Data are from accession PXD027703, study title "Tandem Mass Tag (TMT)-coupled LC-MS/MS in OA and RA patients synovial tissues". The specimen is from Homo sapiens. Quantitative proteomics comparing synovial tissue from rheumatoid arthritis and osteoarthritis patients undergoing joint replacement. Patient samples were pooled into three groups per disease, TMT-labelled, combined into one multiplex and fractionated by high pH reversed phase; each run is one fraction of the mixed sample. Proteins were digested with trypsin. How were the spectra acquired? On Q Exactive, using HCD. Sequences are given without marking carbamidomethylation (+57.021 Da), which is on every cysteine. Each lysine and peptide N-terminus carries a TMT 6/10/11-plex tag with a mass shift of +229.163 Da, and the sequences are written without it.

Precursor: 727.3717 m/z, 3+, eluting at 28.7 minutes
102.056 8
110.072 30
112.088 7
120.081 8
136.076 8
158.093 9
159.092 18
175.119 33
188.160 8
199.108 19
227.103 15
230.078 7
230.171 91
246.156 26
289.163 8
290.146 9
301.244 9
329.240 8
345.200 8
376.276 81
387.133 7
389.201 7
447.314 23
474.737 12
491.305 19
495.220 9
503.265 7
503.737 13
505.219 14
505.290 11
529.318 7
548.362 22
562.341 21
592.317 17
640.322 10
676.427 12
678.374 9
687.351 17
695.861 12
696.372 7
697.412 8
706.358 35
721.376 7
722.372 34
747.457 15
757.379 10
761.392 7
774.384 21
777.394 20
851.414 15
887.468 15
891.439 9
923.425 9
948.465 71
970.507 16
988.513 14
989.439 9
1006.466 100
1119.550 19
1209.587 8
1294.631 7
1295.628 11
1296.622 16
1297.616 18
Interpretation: SSTSNANDIIPECADK
Reliability: 99%
Mods: only the fixed ones | Chemical formula: C84[13C]8H152N22[15N]2O34S | Theoretical neutral mass: 2179.0833 Da | Mass error: +4.6 ppm | Bonds covered: 12 of 15 | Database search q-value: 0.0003 | Protein match: Ras GTPase-activating-like protein IQGAP2 (IQGAP2, Q13576) | Protein's organism: Homo sapiens
Labelled peaks: 376.276 = y1 | 491.305 = y2 | 246.156 = y2^2 | 562.341 = y3 | 722.372 = y4 | 851.414 = y5 | 948.465 = y6 | 474.737 = y6^2 | 592.317 = b4 | 706.358 = b5 | 777.394 = b6 | 891.439 = b7 | 1006.466 = b8 | 1119.550 = b9 | 989.439 = b8-NH3 | 199.108 = internal-PE-CO | 227.103 = internal-PE | 230.078 = internal-ND | 387.133 = internal-PEC | 102.056 = immonium E | 230.171 = intact tag